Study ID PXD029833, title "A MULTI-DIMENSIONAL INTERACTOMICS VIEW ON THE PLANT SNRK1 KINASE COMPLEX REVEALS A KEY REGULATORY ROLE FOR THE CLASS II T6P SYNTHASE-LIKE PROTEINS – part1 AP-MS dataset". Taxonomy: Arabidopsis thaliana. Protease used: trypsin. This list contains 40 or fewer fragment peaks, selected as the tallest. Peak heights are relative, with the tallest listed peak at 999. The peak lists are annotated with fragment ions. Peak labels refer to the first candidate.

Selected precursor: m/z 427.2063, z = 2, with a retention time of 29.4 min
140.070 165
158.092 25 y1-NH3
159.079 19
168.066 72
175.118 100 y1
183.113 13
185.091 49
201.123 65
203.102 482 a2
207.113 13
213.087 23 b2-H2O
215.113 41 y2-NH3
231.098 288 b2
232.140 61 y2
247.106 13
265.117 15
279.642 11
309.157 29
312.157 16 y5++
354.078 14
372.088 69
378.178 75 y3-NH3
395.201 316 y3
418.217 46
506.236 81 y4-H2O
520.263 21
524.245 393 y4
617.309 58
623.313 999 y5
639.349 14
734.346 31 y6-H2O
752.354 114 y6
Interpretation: TEVEYGR [0.99]
Mods: none; Monoisotopic mass: 852.3977 Da; Precursor error: +0.4 ppm; Matched intensity: 82%; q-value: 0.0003; Observed mass: 852.398 Da; Order not shown by the fragments: none